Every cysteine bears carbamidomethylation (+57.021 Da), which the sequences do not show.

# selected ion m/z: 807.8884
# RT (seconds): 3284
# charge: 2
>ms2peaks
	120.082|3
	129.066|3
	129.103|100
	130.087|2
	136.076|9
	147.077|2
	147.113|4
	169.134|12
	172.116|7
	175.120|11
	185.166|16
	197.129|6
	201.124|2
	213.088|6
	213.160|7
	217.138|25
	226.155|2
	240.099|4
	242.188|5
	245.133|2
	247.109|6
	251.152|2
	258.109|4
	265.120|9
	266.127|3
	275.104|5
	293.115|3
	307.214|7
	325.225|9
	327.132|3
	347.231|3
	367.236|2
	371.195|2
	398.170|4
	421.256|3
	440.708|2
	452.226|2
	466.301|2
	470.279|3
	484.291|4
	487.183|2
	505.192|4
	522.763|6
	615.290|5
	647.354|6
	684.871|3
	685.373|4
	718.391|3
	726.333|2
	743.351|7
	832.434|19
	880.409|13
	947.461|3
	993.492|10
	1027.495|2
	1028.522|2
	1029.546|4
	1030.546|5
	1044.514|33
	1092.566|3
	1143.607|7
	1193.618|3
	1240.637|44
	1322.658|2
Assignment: EYETVLHQYYNR
ID confidence: 0.99
Chemical formula: C73H103N19O23; Theoretical neutral mass: 1613.7474 Da; Mass error: +9.2 ppm; Matched intensity: 18%; Cleavages seen: 9 of 11; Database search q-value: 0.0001; From protein: PRC-barrel domain protein (KsCSTR_04220, Q1PXQ6); Protein positions: 216-227; Neutral mass: 1613.762 Da
Fragment assignments: immonium Y 136.076 | y1 175.120 | a2 265.120 | b2-H2O 275.104 | b2 293.115 | y6++ 440.708 | y3 452.226 | b4-H2O 505.192 | y4 615.290 | y5-NH3 726.333 | y5 743.351 | y6 880.409 | y7 993.492 | y8 1092.566 | y9 1193.618 | y10 1322.658

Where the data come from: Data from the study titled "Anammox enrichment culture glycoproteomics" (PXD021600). Species listed for the study: Candidatus Kuenenia stuttgartensis and Candidatus Brocadia sapporoensis. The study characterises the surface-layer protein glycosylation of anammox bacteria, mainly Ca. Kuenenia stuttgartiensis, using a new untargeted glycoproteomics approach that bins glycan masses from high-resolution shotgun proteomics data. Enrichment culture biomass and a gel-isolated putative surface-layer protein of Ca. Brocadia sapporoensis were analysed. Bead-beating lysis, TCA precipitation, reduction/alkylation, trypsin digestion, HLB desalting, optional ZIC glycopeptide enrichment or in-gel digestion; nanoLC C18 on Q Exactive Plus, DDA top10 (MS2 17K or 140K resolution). The sample: material: enrichment culture biomass. Protein cleavage by trypsin. The peptide ions were fragmented by HCD.